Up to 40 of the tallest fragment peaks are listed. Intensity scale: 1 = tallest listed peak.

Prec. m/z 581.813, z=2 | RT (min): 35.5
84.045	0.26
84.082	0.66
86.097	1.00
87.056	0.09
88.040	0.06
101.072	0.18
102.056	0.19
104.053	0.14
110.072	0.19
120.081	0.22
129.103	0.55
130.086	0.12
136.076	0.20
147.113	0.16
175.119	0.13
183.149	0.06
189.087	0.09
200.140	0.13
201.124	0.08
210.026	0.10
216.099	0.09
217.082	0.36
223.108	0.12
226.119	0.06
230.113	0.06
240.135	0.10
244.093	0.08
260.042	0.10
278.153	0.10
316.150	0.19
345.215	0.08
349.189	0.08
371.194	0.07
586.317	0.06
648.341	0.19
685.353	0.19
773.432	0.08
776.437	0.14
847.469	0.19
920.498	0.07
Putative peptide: TDVAKAVEAMK
Assignment confidence: 99%
Molecular formula: C49H87N13O17S; Intensity explained: 52%; Precursor neutral mass: 1161.611 Da
Matched peaks: y1 147.113; y2 278.153; y3 349.189; y6 648.341; y7 776.437; y8 847.469; b2 217.082; b3 316.150; b6 586.317; y1-H2O 129.103; y1-NH3 130.086; a2 189.087; int AVEA 371.194; Imm-E-H2O 84.045; Imm-K-NH3 84.082; Imm-D 88.040; Imm-E 102.056; Imm-M 104.053

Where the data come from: Enzyme used for proteolysis: trypsin. Instrument: Q Exactive HF; fragmentation: HCD.